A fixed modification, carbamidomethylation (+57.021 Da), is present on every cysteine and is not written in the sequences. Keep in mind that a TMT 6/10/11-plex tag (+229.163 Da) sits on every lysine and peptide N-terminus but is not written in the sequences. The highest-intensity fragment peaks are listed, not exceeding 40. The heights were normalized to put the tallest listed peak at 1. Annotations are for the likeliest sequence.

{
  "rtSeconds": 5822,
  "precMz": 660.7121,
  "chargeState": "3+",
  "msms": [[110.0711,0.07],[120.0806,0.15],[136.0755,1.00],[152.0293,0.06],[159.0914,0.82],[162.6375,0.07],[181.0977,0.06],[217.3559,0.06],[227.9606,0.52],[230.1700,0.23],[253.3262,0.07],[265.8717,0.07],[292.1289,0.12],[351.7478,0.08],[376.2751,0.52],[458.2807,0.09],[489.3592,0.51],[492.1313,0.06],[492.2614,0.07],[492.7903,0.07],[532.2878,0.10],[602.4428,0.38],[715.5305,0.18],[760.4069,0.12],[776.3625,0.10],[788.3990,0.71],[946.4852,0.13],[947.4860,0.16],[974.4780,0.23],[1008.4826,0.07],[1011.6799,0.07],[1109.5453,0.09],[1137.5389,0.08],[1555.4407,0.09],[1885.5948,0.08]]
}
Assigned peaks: immonium Y (136.0755) | immonium W (159.0914) | cleaved tag (230.1700) | int(YQ) (292.1289) | y1 (376.2751) | b2 (458.2807) | y2 (489.3592) | y3 (602.4428) | y4 (715.5305) | a5 (760.4069) | b5 (788.3990) | a6 (946.4852) | b6 (974.4780) | a7 (1109.5453) | b7 (1137.5389)
Call: IDSDQWYQLLLK
P(correct): 0.99
Other possibilities: none in contention
Calculated monoisotopic mass: 1979.1134 Da; Precursor error: +0.6 ppm; Backbone bonds with an ion: 8 of 11; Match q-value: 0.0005; Neutral mass: 1979.114 Da

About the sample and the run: Organism: Drosophila melanogaster. Sample conditions: material: embryos; time: 18-24 h after egg laying; extract: anti-HA immunoprecipitation; mixed conditions: BRWD3-HA IP and Oregon-R control IP, 3 replicates each. Proteolysis: trypsin. The measurements used Orbitrap Fusion as the mass spectrometer and HCD for fragmentation.